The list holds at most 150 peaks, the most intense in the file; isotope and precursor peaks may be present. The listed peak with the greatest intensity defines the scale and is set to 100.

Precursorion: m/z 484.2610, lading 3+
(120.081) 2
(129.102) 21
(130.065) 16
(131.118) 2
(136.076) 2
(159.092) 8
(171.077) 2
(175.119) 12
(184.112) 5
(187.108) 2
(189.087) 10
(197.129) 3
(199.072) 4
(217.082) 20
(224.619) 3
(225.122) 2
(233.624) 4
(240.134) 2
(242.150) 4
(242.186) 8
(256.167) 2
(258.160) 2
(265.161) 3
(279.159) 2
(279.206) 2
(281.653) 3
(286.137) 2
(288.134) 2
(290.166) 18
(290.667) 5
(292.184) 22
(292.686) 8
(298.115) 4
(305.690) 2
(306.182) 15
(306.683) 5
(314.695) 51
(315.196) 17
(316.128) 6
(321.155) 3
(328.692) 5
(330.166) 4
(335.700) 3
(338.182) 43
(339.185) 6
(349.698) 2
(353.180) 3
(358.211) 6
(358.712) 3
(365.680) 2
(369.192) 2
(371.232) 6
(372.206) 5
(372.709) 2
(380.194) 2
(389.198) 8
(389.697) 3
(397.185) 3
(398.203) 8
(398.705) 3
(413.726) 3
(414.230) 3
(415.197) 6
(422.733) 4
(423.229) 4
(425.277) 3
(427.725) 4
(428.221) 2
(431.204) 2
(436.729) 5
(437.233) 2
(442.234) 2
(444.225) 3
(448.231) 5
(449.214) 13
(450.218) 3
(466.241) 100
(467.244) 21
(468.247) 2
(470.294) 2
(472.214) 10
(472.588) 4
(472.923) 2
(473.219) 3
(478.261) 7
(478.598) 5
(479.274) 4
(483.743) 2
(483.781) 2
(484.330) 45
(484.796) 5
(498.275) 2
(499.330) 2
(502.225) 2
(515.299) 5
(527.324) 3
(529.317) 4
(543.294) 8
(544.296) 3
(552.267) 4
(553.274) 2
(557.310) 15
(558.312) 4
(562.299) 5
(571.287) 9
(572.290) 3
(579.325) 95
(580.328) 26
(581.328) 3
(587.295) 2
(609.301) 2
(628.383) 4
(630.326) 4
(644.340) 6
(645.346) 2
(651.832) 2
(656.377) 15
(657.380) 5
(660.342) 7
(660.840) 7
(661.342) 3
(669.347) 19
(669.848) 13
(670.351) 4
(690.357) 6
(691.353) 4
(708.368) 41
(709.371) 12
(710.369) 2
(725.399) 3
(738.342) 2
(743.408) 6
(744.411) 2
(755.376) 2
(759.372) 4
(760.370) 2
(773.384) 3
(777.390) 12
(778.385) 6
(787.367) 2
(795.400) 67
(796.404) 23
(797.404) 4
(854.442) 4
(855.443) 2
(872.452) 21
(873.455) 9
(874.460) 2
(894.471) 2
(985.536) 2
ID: IKEWVSELQYR
Estimated probability: 99%
Mods: none
Monoisotopic mass: 1449.7616 Da
Mass error: -0.3 ppm
Matched intensity: 69%
What each peak is: 466.24 is y3+, 579.33 is y4+, 795.40 is y6+, 338.18 is y2+, 708.37 is y5+, 580.33 is y4+ isotope, 796.40 is y6+ isotope, 467.24 is y3+ isotope, 872.45 is b7+, 217.08 is int(SE), 669.35 is y10++, 290.17 is y4++, 656.38 is b5+, 557.31 is b4+, 449.21 is y3-NH3+, 669.85 is y10++ isotope, 709.37 is y5+ isotope, 175.12 is y1+, 777.39 is y6-H2O+, 189.09 is int(SE-CO), 873.46 is b7+ isotope, 398.20 is y6++, 543.29 is int(KEWV), 159.09 is immonium W, 242.19 is b2+, 389.20 is y6-H2O++, 660.34 is y10-H2O++, 478.26 is p-H2O+++, 660.84 is y10-H2O++ isotope, 339.19 is y2+ isotope, 743.41 is b6+, 690.36 is y5-H2O+, 316.13 is int(EW), 415.20 is int(EWV), 371.23 is b3+, 436.73 is b7++, 657.38 is b5+ isotope, 372.21 is b6++, 328.69 is b5++, 448.23 is y3-H2O+, 562.30 is y4-NH3+, 478.60 is p-H2O+++ isotope, 290.67 is y4++ isotope, 558.31 is b4+ isotope, 670.35 is y10++ 2nd isotope, 427.73 is b7-H2O++, 199.07 is int(SE-H2O), 242.15 is int(LQ), 628.38 is a5+, 854.44 is b7-H2O+, 330.17 is int(SEL), 630.33 is b10-NH3++, 797.40 is y6+ 2nd isotope, 529.32 is a4+, 233.62 is y3++, 444.23 is int(KEW), 725.40 is b6-H2O+, 661.34 is y10-H2O++ 2nd isotope, 321.16 is y2-NH3+, 397.19 is int(EWV-H2O), 398.71 is y6++ isotope, 450.22 is y3-NH3+ isotope, 581.33 is y4+ 2nd isotope, 281.65 is y4-NH3++, 389.70 is y6-H2O++ isotope, 544.30 is int(KEWV) isotope, 894.47 is y7+, 136.08 is immonium Y, 744.41 is b6+ isotope, 985.54 is b8+, 279.16 is b4++, 468.25 is y3+ 2nd isotope, 288.13 is int(EW-CO), 710.37 is y5+ 2nd isotope, 437.23 is b7++ isotope, 428.22 is b7-NH3++, 187.11 is int(VS), 855.44 is b7-H2O+ isotope, 372.71 is b6++ isotope, 874.46 is b7+ 2nd isotope

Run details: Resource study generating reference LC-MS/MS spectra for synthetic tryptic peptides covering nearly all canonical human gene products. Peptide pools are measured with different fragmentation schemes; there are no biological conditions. Sample details: run type: standard. Which fragmentation method? HCD. Origin: chemical peptide synthesis.